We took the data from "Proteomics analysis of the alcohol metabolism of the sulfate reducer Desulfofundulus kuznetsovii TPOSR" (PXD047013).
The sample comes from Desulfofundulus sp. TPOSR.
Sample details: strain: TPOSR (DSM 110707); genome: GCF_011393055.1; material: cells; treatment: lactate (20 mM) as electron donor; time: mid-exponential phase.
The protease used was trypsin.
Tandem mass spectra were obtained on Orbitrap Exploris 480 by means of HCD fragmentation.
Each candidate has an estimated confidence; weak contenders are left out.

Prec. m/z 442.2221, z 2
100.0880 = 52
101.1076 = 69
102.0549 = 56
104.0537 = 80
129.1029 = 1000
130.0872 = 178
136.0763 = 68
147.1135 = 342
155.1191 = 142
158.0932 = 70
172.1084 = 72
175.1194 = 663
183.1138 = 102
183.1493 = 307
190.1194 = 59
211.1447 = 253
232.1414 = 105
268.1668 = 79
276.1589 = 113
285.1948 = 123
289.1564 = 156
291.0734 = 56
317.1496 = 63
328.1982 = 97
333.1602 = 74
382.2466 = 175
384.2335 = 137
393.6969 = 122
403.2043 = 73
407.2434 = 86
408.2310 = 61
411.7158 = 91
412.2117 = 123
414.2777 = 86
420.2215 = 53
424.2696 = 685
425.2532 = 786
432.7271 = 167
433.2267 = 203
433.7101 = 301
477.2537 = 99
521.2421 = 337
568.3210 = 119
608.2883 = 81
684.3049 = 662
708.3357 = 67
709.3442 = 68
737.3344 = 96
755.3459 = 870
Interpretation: KAYGGMEK
How sure: firm
PTMs: none; Theoretical neutral mass: 882.4269 Da; Bond coverage: 7 of 7; Order taken from the database: none
Assigned peaks: 101.1076: a1, 102.0549: immonium E, 104.0537: immonium M, 129.1029: y1-H2O, 130.0872: y1-NH3, 136.0763: immonium Y, 147.1135: y1, 183.1138: b2-NH3, 276.1589: y2, 403.2043: b4-NH3, 420.2215: b4, 433.7101: parent-NH3^2+, 477.2537: b5, 521.2421: y5, 608.2883: b6, 684.3049: y6, 737.3344: b7, 755.3459: y7